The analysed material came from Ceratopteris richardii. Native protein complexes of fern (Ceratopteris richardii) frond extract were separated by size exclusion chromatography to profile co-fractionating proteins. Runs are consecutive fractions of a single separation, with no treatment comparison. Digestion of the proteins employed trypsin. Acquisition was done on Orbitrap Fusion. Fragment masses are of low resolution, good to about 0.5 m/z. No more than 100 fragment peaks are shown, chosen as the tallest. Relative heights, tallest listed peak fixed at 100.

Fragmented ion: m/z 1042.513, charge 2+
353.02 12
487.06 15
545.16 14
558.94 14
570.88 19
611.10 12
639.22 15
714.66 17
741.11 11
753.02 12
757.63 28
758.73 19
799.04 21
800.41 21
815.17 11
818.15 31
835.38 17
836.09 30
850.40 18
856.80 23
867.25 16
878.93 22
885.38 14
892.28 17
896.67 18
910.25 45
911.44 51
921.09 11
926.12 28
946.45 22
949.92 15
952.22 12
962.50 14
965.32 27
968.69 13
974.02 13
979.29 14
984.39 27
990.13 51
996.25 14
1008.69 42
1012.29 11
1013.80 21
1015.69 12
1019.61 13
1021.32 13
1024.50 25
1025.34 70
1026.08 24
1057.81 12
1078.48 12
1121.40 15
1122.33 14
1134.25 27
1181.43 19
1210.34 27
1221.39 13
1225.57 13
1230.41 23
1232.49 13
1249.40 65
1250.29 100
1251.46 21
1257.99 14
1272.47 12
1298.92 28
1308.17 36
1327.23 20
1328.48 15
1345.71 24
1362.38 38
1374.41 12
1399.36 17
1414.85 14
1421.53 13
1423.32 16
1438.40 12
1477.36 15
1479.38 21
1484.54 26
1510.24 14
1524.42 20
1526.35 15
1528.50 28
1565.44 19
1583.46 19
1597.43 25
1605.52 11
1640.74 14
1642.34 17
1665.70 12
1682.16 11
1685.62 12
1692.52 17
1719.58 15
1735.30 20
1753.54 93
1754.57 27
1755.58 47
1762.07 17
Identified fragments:
  1134.25 y11
  1249.40 y12 +N(+0.98)
  1362.38 y13 +I
  835.38 b8
  1526.35 b15
  1753.54 b17 +NI
  990.13 b10-NH3
  1754.57 b17 M+1
Assignment: VDTGFTTIN(+0.98)GDGFSLNIPSK
Reliability: favoured
Other possibilities: VDTGFTTINGDGFSLN(+0.98)IPSK [outside chance]
The peaks do not settle the modification site.
Organism: Ceratopteris richardii | Precursor neutral mass: 2083.011 Da